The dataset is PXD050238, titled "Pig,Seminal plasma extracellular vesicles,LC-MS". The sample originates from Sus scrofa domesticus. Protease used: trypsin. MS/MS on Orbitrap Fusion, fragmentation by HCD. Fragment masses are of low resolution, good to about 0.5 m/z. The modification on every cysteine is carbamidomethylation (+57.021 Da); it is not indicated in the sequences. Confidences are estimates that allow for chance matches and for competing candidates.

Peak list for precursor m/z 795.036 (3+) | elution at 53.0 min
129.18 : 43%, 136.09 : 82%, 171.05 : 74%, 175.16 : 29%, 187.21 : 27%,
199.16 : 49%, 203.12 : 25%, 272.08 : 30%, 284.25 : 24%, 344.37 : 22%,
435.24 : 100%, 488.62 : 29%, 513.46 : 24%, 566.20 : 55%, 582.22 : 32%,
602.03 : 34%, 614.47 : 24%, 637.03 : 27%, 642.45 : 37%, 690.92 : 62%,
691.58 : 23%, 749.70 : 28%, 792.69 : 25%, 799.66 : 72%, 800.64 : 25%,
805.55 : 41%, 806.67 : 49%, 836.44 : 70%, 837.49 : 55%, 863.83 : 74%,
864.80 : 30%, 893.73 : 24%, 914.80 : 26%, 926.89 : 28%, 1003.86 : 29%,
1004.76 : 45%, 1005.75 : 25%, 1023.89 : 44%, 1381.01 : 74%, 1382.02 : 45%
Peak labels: imm(Y) = 136.09 | y1 = 175.16 | y4 = 488.62 | y12(2+) = 642.45 | y13(2+) = 690.92 | y7 = 749.70 | y8 = 806.67 | y9 = 863.83 | y9 13C = 864.80 | b8 = 1003.86 | y10 = 1023.89 | y13 = 1381.01 | y13 13C = 1382.02
First choice: VVMEDEHYPPYCGGGGFLLSR (confidence 99%)
Mods: only the fixed ones
Calculated monoisotopic mass: 2382.0773 Da
Cleavages seen: 8 of 20
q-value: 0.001
Protein: Hexosyltransferase (B3GNT3, A0A8D0USZ1)
Location: 259-279
Taxon: Sus scrofa
Order taken from the database: V1-Y8, P10-Y11, G15-F17, L18-S20